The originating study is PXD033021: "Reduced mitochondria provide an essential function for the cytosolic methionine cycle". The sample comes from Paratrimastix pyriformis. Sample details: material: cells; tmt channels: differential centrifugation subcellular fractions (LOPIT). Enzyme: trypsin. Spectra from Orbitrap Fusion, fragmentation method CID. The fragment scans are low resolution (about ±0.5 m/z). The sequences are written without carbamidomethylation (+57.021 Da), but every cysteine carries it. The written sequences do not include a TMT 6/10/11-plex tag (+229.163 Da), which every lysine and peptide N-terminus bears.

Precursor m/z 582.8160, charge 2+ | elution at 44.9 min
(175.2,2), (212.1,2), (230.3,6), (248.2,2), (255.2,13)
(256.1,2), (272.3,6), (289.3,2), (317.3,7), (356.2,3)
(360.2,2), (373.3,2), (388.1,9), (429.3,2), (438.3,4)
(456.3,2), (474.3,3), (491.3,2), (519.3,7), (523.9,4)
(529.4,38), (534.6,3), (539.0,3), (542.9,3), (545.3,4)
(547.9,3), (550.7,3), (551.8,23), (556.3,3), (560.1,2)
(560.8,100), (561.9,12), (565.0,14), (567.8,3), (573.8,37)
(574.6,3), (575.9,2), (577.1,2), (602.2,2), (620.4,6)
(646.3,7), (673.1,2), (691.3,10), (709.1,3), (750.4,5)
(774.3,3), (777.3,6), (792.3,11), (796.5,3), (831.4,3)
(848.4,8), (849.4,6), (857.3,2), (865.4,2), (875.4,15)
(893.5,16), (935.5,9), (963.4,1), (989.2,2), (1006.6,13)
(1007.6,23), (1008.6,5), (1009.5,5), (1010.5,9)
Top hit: SAMTATTPR, probability 99%
Modifications: only the fixed ones; Elemental formula: C45[13C]4H86N13[15N]O16S; Precursor mass error: +0.3 ppm; Intensity explained: 36%; Protein's organism: Paratrimastix pyriformis; Neutral mass: 1163.617 Da; Residues the ladder does not order: none
Annotation:
mz,ion
175.2,y1
255.2,y2-NH3
272.3,y2
317.3,b1
356.2,y3-NH3
388.1,b2
474.3,y4
519.3,b3
545.3,y5
573.8,precursor-H2O^2
602.2,b4-H2O
620.4,b4
646.3,y6
691.3,b5
774.3,b6-H2O
777.3,y7
792.3,b6
831.4,y8-NH3
848.4,y8
849.4,y8+i
865.4,a7
875.4,b7-H2O
893.5,b7